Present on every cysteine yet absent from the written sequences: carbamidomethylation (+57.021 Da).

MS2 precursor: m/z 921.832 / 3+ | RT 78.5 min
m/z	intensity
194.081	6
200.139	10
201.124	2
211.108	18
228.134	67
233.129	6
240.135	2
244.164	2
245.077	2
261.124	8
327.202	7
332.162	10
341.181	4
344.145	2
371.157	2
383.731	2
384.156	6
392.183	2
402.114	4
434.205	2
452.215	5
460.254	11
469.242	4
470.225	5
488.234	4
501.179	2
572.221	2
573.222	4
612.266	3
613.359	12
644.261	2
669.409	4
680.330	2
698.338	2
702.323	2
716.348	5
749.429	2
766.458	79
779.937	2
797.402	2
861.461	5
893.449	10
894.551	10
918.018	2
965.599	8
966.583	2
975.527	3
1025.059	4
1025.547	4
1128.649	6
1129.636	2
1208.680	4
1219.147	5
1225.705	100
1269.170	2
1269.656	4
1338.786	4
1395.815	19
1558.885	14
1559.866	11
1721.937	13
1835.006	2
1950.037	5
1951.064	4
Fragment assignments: 669.409 -> y6 | 766.458 -> y7 | 383.731 -> y7(2+) | 894.551 -> y8 | 965.599 -> y9 | 1128.649 -> y10 | 1225.705 -> y11 | 613.359 -> y11(2+) | 1338.786 -> y12 | 1395.815 -> y13 | 1558.885 -> y14 | 779.937 -> y14(2+) | 1721.937 -> y15 | 861.461 -> y15(2+) | 1835.006 -> y16 | 918.018 -> y16(2+) | 1950.037 -> y17 | 975.527 -> y17(2+) | 1025.059 -> y18(2+) | 1219.147 -> y22(2+) | 228.134 -> b2 | 327.202 -> b3 | 749.429 -> y7-NH3 | 1208.680 -> y11-NH3 | 211.108 -> b2-NH3 | 698.338 -> b7-NH3 | 797.402 -> b8-NH3 | 200.139 -> a2 | 233.129 -> PY-CO internal | 261.124 -> PY internal | 332.162 -> PYA internal | 344.145 -> EVD internal | 384.156 -> YYG internal | 392.183 -> DIY internal | 460.254 -> PYAK internal
Proposed peptide: VQVGTTEVDIYYGIPYAKPPLGNLR [very strong, 99%]
Mods: none; Calculated mass: 2762.4643 Da; Matched intensity: 81%; Cleavages seen: 15 of 24; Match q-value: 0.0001; Protein's organism: Dreissena polymorpha; Order not fixed by the main ion series: V1-Q2, G4-E7, P20-R25

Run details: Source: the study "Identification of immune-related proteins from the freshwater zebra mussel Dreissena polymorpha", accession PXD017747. The sample analysed here came from Dreissena polymorpha. Enzymatic digestion was performed using trypsin. Mass spectrometer: Q Exactive HF.